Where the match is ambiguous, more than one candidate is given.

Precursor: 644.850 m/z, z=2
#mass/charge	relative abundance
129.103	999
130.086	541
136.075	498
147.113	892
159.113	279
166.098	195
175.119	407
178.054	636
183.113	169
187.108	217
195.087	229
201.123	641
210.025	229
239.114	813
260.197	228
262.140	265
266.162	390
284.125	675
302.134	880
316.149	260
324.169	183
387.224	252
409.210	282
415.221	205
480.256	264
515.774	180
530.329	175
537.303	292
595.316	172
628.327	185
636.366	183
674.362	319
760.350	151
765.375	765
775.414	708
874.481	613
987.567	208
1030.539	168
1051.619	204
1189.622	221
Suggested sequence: VSDIVTHKFDK
Match probability: 0.99
Molecular formula: C58H93N15O18
Calculated mass: 1287.6823 Da
Explained intensity: 68%
Bond coverage: 10 of 10
Measured neutral mass: 1287.685 Da
Order not shown by the fragments: none
Assignments:
147.113 y1 +K
262.140 y2 +D
409.210 y3 +F
537.303 y4 +K
674.362 y5 +H
775.414 y6 +T
874.481 y7 +V
987.567 y8 +I
1189.622 y10 +SD
595.316 y10^2
187.108 b2 +VS
302.134 b3 +D
415.221 b4 +I
129.103 y1-H2O
130.086 y1-NH3
284.125 b3-H2O
159.113 a2
387.224 a4
183.113 internal-VT-H2O
201.123 internal-VT
239.114 internal-TH
266.162 internal-HK
316.149 internal-SDI

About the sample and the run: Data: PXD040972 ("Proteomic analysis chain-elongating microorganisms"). Experimental condition: organism: Clostridium kluyveri-dominated enrichment culture; material: cell pellet; medium: mineral medium. The proteins were cleaved with trypsin. The measurements used Q Exactive as the mass spectrometer and HCD for fragmentation.